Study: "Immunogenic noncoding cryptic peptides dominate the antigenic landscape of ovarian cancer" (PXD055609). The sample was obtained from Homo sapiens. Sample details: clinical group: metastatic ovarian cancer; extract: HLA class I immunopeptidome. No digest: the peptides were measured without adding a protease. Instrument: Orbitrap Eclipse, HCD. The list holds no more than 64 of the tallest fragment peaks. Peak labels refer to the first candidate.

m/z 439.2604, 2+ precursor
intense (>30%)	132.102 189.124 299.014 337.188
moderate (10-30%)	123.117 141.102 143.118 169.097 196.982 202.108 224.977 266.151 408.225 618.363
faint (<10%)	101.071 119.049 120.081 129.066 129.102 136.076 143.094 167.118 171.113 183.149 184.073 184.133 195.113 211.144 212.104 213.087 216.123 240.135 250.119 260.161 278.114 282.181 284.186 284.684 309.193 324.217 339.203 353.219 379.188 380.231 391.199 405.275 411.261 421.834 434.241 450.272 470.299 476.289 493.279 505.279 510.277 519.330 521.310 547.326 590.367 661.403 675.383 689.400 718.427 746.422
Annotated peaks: y1 (132.102), a2 (141.102), b2 (169.097), y2-H2O (171.113), y2 (189.124), PAA internal (240.135), y3 (260.161), b3 (266.151), APL internal (282.181), a4 (309.193), b4 (337.188), PLAG internal (339.203), AAPL internal (353.219), a5 (380.231), b5 (408.225), PPAAP internal (434.241), PAAPL internal (450.272), y5 (470.299), b6 (505.279), PAAPLA internal (521.310), PPAAPL internal (547.326), a7 (590.367), b7 (618.363), a8 (661.403), b8 (689.400), a9 (718.427), b9 (746.422)
First choice: APPAAPLAGL [near certain]
Molecular formula: C41H68N10O11 | Mass error: -0.7 ppm | Explained intensity: 51% | Protein: Transcription factor SOX-18 (SOX18, P35713) | Residues: 273-282 | Organism: Homo sapiens | Neutral mass: 876.506 Da | Order not fixed by the main ion series: A1-P2